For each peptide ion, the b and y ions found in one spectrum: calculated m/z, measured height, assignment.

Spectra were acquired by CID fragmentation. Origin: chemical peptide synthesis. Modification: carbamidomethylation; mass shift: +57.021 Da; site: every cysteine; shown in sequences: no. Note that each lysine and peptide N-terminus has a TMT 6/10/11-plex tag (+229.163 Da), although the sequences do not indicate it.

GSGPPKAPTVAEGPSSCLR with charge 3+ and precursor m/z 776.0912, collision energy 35
1) mz[287.192]=0.04 [b1]
2) mz[288.203]=0.03 [y2]
3) mz[374.224]=0.09 [b2]
4) mz[431.245]=0.18 [b3]
5) mz[448.234]=0.03 [y3]
6) mz[491.808]=0.71 [b6^2]
7) mz[527.326]=1.00 [b7^2]
8) mz[528.298]=0.34 [b4]
9) mz[535.266]=0.04 [y4]
10) mz[575.853]=0.06 [b8^2]
11) mz[588.788]=0.03 [y11^2]
12) mz[622.298]=0.03 [y5]
13) mz[626.377]=0.40 [b9^2]
14) mz[637.314]=0.03 [y12^2]
15) mz[675.911]=0.44 [b10^2]
16) mz[711.429]=0.45 [b11^2]
17) mz[719.350]=0.16 [y6]
18) mz[775.951]=0.02 [b12^2]
19) mz[804.461]=0.36 [b13^2]
20) mz[851.461]=0.02 [y14^2]
21) mz[852.988]=0.02 [b14^2]
22) mz[896.504]=0.13 [b15^2]
23) mz[899.988]=0.08 [y15^2]
24) mz[905.415]=0.21 [y8]
25) mz[940.020]=0.05 [b16^2]
26) mz[948.514]=0.13 [y16^2]
27) mz[976.452]=0.47 [y9]
28) mz[982.609]=0.07 [b6]
29) mz[1020.541]=0.20 [y18^2]
30) mz[1053.646]=0.13 [b7]
31) mz[1075.520]=0.26 [y10]
32) mz[1076.577]=0.35 [b18^2]
33) mz[1176.568]=0.06 [y11]
34) mz[1273.620]=0.64 [y12]
35) mz[1344.658]=0.16 [y13]
36) mz[1350.815]=0.02 [b10]
37) mz[1550.894]=0.01 [b12]
38) mz[1798.968]=0.01 [y15]

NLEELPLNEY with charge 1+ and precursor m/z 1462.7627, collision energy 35
1) mz[457.297]=0.07 [b2]
2) mz[586.340]=0.30 [b3]
3) mz[635.304]=0.06 [y5]
4) mz[715.382]=0.87 [b4]
5) mz[748.388]=0.02 [y6]
6) mz[828.466]=1.00 [b5]
7) mz[925.519]=0.09 [b6]
8) mz[1038.603]=0.23 [b7]
9) mz[1152.646]=0.25 [b8]
10) mz[1281.689]=0.52 [b9]

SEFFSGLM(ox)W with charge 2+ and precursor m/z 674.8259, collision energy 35
1) mz[205.097]=0.10 [y1]
2) mz[317.202]=0.03 [b1]
3) mz[352.133]=0.56 [y2]
4) mz[446.245]=0.08 [b2]
5) mz[465.217]=0.07 [y3]
6) mz[522.238]=0.14 [y4]
7) mz[593.313]=0.17 [b3]
8) mz[609.270]=0.37 [y5]
9) mz[740.382]=0.51 [b4]
10) mz[756.339]=0.12 [y6]
11) mz[827.414]=0.24 [b5]
12) mz[884.435]=0.17 [b6]
13) mz[903.407]=0.05 [y7]
14) mz[997.519]=1.00 [b7]
15) mz[1144.555]=0.73 [b8]

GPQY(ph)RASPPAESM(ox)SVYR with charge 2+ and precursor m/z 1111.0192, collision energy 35
1) mz[338.182]=0.02 [y2]
2) mz[437.251]=0.03 [y3]
3) mz[512.303]=0.03 [b3]
4) mz[524.283]=0.06 [y4]
5) mz[671.318]=0.02 [y5]
6) mz[732.348]=0.02 [b11^2]
7) mz[755.333]=0.02 [b4]
8) mz[758.350]=0.20 [y6]
9) mz[887.393]=0.07 [y7]
10) mz[911.434]=0.10 [b5]
11) mz[919.401]=0.06 [y15^2]
12) mz[942.432]=0.02 [b15^2]
13) mz[958.430]=0.03 [y8]
14) mz[967.927]=0.10 [y16^2]
15) mz[982.471]=0.10 [b6]
16) mz[1023.963]=0.12 [b16^2]
17) mz[1055.483]=0.17 [y9]
18) mz[1069.503]=1.00 [b7]
19) mz[1152.535]=0.77 [y10]
20) mz[1166.556]=0.04 [b8]
21) mz[1239.567]=0.08 [y11]
22) mz[1310.604]=0.06 [y12]
23) mz[1334.646]=0.08 [b10]
24) mz[1463.688]=0.36 [b11]
25) mz[1697.756]=0.02 [b13]
26) mz[1709.735]=0.02 [y14]
27) mz[1883.856]=0.02 [b15]
28) mz[1934.847]=0.03 [y16]

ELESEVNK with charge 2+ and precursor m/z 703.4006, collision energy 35
1) mz[359.213]=0.72 [b1]
2) mz[376.276]=0.39 [y1]
3) mz[472.297]=0.39 [b2]
4) mz[490.319]=0.61 [y2]
5) mz[524.298]=0.03 [y7^2]
6) mz[589.387]=0.80 [y3]
7) mz[601.339]=1.00 [b3]
8) mz[688.371]=0.40 [b4]
9) mz[718.430]=0.12 [y4]
10) mz[805.462]=1.00 [y5]
11) mz[817.414]=0.90 [b5]
12) mz[916.482]=0.64 [b6]
13) mz[934.504]=0.53 [y6]
14) mz[1030.525]=0.29 [b7]
15) mz[1047.588]=0.74 [y7]

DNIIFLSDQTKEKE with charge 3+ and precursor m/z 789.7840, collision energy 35
1) mz[345.197]=0.29 [b1]
2) mz[459.240]=0.16 [b2]
3) mz[496.313]=0.05 [y4^2]
4) mz[505.318]=0.20 [y2]
5) mz[546.837]=0.07 [y5^2]
6) mz[572.324]=0.25 [b3]
7) mz[610.866]=1.00 [y6^2]
8) mz[634.361]=0.15 [y3]
9) mz[668.380]=0.15 [y7^2]
10) mz[685.408]=0.30 [b4]
11) mz[711.896]=0.15 [y8^2]
12) mz[768.438]=0.21 [y9^2]
13) mz[832.477]=0.27 [b5]
14) mz[841.972]=0.37 [y10^2]
15) mz[867.496]=0.12 [b11^2]
16) mz[898.514]=0.41 [y11^2]
17) mz[932.017]=0.28 [b12^2]
18) mz[945.561]=0.19 [b6]
19) mz[955.056]=0.11 [y12^2]
20) mz[991.619]=0.10 [y4]
21) mz[1012.077]=0.33 [y13^2]
22) mz[1032.593]=0.15 [b7]
23) mz[1092.667]=0.07 [y5]
24) mz[1147.620]=0.57 [b8]
25) mz[1220.725]=0.03 [y6]
26) mz[1275.678]=0.03 [b9]
27) mz[1335.752]=0.03 [y7]
28) mz[1376.726]=0.01 [b10]
29) mz[1422.784]=0.11 [y8]
30) mz[1535.868]=0.02 [y9]
31) mz[1682.937]=0.02 [y10]

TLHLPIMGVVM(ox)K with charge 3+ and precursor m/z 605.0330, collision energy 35
1) mz[262.159]=0.01 [y2^2]
2) mz[291.184]=0.07 [b3^2]
3) mz[311.693]=0.15 [y3^2]
4) mz[347.726]=0.15 [b4^2]
5) mz[361.228]=0.03 [y4^2]
6) mz[376.276]=0.36 [y1]
7) mz[389.738]=0.04 [y5^2]
8) mz[396.252]=0.16 [b5^2]
9) mz[444.302]=0.05 [b2]
10) mz[452.795]=0.48 [b6^2]
11) mz[455.259]=0.12 [y6^2]
12) mz[518.315]=0.50 [b7^2]
13) mz[523.311]=0.73 [y2]
14) mz[546.826]=1.00 [b8^2]
15) mz[560.327]=0.59 [y8^2]
16) mz[581.361]=0.21 [b3]
17) mz[596.360]=0.68 [b9^2]
18) mz[616.869]=0.07 [y9^2]
19) mz[622.380]=0.70 [y3]
20) mz[645.894]=0.91 [b10^2]
21) mz[685.398]=0.06 [y10^2]
22) mz[694.445]=0.74 [b4]
23) mz[719.412]=0.38 [b11^2]
24) mz[721.448]=0.13 [y4]
25) mz[778.469]=0.40 [y5]
26) mz[904.582]=0.05 [b6]
27) mz[909.510]=0.18 [y6]
28) mz[1022.594]=0.01 [y7]
29) mz[1035.622]=0.03 [b7]
30) mz[1092.644]=0.03 [b8]
31) mz[1119.647]=0.04 [y8]
32) mz[1191.712]=0.04 [b9]

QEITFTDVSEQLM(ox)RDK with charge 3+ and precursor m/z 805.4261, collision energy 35
1) mz[376.276]=0.05 [y1]
2) mz[487.271]=0.02 [b2]
3) mz[491.303]=0.01 [y2]
4) mz[600.355]=0.01 [b3]
5) mz[675.866]=0.03 [y9^2]
6) mz[701.403]=0.01 [b4]
7) mz[733.380]=0.01 [y10^2]
8) mz[783.903]=1.00 [y11^2]
9) mz[794.439]=0.02 [y4]
10) mz[964.503]=0.01 [y14^2]
11) mz[1020.001]=0.02 [b15^2]
12) mz[1029.025]=0.03 [y15^2]
13) mz[1064.546]=0.03 [b7]
14) mz[1379.689]=0.01 [b10]